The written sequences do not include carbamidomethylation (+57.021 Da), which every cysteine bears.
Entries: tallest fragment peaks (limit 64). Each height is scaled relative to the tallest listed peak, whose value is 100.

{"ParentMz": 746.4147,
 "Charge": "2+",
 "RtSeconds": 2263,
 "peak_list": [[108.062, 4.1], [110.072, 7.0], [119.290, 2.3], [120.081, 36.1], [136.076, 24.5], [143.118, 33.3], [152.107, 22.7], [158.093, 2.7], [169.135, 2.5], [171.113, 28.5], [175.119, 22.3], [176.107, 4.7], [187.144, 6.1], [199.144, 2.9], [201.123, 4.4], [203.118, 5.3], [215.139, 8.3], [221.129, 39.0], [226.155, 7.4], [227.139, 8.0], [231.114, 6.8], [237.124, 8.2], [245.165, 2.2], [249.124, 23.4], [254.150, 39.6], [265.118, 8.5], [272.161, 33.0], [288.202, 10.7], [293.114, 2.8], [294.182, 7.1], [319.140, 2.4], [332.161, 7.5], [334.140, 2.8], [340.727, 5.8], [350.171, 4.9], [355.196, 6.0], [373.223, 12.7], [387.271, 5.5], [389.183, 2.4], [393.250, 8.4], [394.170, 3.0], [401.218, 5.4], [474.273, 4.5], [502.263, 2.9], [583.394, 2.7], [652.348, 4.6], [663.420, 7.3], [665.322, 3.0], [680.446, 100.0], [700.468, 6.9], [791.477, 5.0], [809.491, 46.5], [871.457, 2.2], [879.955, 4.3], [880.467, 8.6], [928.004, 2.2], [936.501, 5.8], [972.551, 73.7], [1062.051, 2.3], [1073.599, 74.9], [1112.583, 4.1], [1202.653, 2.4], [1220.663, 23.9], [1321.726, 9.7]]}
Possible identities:
  GLTFTYEPK[Crotonyl]VLR (near certain)
Chemical formula: C71H110N16O19; Error: +1.0 ppm; Cleavages seen: 10 of 11; From protein: Tryptophanase (tnaA, Q8XB34); Residues whose order the peaks leave open: G1-L2
Marked peaks:
175.119: y1
288.202: y2
387.271: y3
583.394: y4
680.446: y5
809.491: y6
972.551: y7
1073.599: y8
1220.663: y9
1321.726: y10
171.113: b2
272.161: b3
158.093: y1-17
663.420: y5-17
791.477: y6-18
1202.653: y9-18
254.150: b3-18
401.218: b4-18
502.263: b5-18
143.118: a2
187.144: internal LT-28
215.139: internal LT
221.129: internal TF-28
231.114: internal TF-18
237.124: internal TY-28
249.124: internal TF
265.118: internal TY
293.114: internal YE
294.182: internal PK[Crotonyl]
332.161: internal TFT-18
350.171: internal TFT
393.250: internal PK[Crotonyl]V
120.081: Imm-F
136.076: Imm-Y

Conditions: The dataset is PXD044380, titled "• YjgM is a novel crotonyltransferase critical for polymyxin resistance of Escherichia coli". The sample under study is from Escherichia coli. The digestion used trypsin. Spectra were recorded on Q Exactive using HCD fragmentation.